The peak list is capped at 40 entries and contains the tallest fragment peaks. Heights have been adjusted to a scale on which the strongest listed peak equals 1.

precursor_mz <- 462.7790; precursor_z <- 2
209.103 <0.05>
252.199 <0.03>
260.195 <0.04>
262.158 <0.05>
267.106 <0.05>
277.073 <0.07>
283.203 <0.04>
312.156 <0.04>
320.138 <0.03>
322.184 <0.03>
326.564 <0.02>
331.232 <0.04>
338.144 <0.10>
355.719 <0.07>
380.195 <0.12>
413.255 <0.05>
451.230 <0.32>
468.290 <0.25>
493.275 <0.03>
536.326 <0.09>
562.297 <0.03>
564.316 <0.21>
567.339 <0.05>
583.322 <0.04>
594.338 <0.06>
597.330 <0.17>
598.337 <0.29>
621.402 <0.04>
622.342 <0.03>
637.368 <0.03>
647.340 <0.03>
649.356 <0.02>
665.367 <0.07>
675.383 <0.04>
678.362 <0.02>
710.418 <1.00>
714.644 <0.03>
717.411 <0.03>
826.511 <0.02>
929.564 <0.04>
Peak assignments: 260.195 [y2], 331.232 [y3], 468.290 [y4], 597.330 [y5], 710.418 [y6], 355.719 [y6^2], 665.367 [b6], 647.340 [b6-H2O], 209.103 [internal-HA], 267.106 [internal-EH], 322.184 [internal-HAI], 338.144 [internal-EHA], 451.230 [internal-LEHA], 493.275 [internal-LLEH]
Rank 1: TLLEHAIK
Confidence: very strong
Mods: none
Formula: C42H73N11O12
Calculated mass: 923.5440 Da
Precursor neutral mass: 923.543 Da
Order not shown by the fragments: T1-L2, I7-K8

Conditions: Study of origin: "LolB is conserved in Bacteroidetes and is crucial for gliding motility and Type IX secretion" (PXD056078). The specimen is from Flavobacterium johnsoniae. The sample was digested using trypsin. Instrument = timsTOF Pro.